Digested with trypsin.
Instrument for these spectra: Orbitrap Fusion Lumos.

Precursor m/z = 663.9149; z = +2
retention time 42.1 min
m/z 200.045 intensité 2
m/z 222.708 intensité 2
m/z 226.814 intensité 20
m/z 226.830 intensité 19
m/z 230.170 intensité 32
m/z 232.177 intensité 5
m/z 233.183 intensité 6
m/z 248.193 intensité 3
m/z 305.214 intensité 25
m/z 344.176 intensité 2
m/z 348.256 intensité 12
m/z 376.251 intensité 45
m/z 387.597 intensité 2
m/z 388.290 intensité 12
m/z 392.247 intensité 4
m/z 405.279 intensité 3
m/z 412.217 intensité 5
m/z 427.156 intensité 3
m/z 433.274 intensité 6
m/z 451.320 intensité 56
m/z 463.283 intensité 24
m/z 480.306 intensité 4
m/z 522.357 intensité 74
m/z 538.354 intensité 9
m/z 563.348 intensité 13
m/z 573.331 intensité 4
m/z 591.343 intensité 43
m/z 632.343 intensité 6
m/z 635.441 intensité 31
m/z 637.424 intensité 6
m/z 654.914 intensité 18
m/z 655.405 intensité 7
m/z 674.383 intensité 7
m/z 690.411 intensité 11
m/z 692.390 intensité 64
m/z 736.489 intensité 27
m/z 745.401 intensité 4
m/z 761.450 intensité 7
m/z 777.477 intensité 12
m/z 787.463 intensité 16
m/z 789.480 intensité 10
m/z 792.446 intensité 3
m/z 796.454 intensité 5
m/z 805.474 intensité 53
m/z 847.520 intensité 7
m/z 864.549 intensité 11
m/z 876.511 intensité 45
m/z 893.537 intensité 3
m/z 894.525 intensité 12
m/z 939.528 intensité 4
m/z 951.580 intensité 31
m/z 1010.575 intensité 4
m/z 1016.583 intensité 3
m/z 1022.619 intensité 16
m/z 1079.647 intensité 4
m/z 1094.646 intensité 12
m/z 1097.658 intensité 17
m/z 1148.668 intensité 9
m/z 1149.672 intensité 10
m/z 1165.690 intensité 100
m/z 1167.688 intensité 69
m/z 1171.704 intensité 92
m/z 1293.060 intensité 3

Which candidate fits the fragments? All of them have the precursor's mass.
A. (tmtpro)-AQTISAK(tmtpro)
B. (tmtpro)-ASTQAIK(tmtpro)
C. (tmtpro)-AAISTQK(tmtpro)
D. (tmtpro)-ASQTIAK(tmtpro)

D fits best.

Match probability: 0.99
Ion assignments: 305.21 [tag ion], 348.26 [a1], 376.25 [b1], 451.32 [y1], 463.28 [b2], 522.36 [y2], 563.35 [a3], 573.33 [b3-H2O], 591.34 [b3], 635.44 [y3], 654.91 [parent-H2O^2], 655.41 [parent-NH3^2], 674.38 [b4-H2O], 692.39 [b4], 736.49 [y4], 777.48 [a5], 787.46 [b5-H2O], 805.47 [b5], 847.52 [y5-NH3], 864.55 [y5], 876.51 [b6], 951.58 [y6]